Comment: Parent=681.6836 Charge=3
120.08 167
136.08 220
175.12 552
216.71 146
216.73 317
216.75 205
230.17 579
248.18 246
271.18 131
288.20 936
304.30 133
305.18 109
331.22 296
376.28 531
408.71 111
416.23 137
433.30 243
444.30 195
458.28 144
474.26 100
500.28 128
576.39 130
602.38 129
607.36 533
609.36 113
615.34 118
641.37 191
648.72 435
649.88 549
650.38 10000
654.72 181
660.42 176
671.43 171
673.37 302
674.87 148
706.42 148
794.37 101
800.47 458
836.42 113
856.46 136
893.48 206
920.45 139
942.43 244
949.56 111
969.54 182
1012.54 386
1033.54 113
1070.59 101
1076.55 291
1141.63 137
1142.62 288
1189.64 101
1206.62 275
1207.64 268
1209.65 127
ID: [+229.1629]-DIPNM[+15.9949]FM[+15.9949]DSAGGLGK[+229.1629]
Conf.: 0.90
Modified residues: a TMT 6/10/11-plex tag on the N-terminus, oxidation on M5, oxidation on M7 and a TMT 6/10/11-plex tag on K15; Molecular formula: C82[13C]8H145N19[15N]2O28S2; Share of listed intensity explained: 10%; Backbone bonds with an ion: 4 of 14; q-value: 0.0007; Taxon: Rattus norvegicus; Precursor neutral mass: 2042.029 Da
Ions assigned:
120.08 immonium F
230.17 cleaved tag
376.28 y1
433.30 y2
458.28 b2
660.42 y5
800.47 y7-H2O
Looks chimeric with: [+229.1629]-TLGGLEM[+15.9949]ELR, 2+, precursor 682.38. Ions: y1 175.12, y2 288.20, b2 444.30, b5 671.43, y8 920.45, y9 1033.54, b8 1076.55

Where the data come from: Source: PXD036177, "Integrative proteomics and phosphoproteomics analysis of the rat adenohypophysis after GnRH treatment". The biological material was derived from Rattus norvegicus. Conditions of this sample: material: adenohypophysis; multiplexed conditions: negative control and GnRH (gonadorelin) treated. Digestion: trypsin. Tandem mass spectra were obtained on Q Exactive HF by means of HCD fragmentation.